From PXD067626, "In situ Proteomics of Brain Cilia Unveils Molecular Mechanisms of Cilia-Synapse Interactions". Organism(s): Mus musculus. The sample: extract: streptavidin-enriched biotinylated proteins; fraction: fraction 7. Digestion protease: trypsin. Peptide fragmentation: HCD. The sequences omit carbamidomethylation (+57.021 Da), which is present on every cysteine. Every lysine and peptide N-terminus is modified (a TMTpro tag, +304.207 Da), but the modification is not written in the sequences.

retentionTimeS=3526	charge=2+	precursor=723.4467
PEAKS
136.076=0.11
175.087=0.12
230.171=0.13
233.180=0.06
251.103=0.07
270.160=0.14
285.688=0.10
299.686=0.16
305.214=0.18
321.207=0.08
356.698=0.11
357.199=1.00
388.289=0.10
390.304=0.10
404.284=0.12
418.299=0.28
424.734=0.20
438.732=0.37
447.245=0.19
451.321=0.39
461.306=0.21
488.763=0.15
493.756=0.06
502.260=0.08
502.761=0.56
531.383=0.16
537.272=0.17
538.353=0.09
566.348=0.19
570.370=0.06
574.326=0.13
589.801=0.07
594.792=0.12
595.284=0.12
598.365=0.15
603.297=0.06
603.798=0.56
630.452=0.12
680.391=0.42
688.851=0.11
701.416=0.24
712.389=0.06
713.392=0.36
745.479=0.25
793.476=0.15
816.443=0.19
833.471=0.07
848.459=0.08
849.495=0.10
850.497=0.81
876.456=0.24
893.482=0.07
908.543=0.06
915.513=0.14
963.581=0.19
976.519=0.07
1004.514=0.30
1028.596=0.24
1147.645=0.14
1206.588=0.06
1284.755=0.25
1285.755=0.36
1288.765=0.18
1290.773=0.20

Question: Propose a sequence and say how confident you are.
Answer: ILVDYSK (99%)

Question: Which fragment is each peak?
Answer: 451.321 -> y1; 538.353 -> y2; 701.416 -> y3; 816.443 -> y4; 915.513 -> y5; 1028.596 -> y6; 418.299 -> b1; 531.383 -> b2; 630.452 -> b3; 745.479 -> b4; 908.543 -> b5; 390.304 -> a1; 136.076 -> immonium Y; 305.214 -> tag ion